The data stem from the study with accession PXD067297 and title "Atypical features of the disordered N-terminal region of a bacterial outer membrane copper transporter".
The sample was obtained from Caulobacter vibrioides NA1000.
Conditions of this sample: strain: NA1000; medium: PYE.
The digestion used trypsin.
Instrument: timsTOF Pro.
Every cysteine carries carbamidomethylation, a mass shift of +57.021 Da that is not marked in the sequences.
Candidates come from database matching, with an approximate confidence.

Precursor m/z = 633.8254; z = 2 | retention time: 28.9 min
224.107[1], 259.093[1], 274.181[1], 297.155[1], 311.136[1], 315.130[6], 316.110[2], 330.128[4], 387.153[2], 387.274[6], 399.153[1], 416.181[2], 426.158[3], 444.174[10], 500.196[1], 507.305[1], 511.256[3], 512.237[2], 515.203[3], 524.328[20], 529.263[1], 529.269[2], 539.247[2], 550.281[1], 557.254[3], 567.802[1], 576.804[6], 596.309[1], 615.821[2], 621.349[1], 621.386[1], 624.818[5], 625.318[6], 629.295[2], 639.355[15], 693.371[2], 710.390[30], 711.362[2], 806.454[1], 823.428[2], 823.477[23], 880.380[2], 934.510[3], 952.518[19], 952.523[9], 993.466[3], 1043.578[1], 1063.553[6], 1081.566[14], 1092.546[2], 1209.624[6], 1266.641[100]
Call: GGAEELADHLVR, near certain, 99%
PTMs: none | Calculated mass: 1265.6364 Da | Precursor mass error: -0.1 ppm | Backbone bonds with an ion: 11 of 11 | Source protein: Glycosyltransferase (CCNA_01066, A0A0H3C6E6) | Protein positions: 15-26 | Organism: Caulobacter vibrioides | Measured neutral mass: 1265.636 Da | Residues the ladder does not order: none
Ions assigned: prec 1266.641 | y6 710.390 | y7 823.477 | y4 524.328 | y5 639.355 | y9 1081.566 | b5 444.174 | y8 952.523 | y11 1209.624 | y10^2 576.804 | prec-17^2 625.318 | b4 315.130 | y3 387.274 | y9-18 1063.553 | prec-18^2 624.818 | int(AEE) 330.128 | b6 557.254 | b5-18 426.158 | b10 993.466 | y8-18 934.510 | b6-18 539.247 | int(GAEE) 387.153 | y6-17 693.371 | b11 1092.546 | b9 880.380 | a5 416.181 | y5-18 621.349 | y7-17 806.454 | y11-18^2 596.309 | int(EE) 259.093 | a6 529.263 | y4-17 507.305 | y10-18^2 567.802